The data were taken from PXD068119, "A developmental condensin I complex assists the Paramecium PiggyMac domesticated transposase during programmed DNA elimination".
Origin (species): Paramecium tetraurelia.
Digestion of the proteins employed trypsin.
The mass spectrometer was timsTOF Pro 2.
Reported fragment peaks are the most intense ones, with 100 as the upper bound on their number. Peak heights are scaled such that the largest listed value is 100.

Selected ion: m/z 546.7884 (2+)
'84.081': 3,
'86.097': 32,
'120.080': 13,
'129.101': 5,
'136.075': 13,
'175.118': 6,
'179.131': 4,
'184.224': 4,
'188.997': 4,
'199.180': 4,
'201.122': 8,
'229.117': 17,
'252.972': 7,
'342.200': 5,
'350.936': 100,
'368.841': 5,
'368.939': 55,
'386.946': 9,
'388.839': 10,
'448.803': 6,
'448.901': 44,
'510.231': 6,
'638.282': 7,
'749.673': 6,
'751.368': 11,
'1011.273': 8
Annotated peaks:
  86.10 imm L/I
  229.12 b2
  136.08 imm Y
  751.37 y5
  201.12 a2
  638.28 y4
  510.23 y3
  175.12 y1
  342.20 b3
Plausible peptides:
1) DLLLQYD[Carbamidomethyl]R, probability 75%
2) something unlisted, probability 25%
Observed mass: 1091.562 Da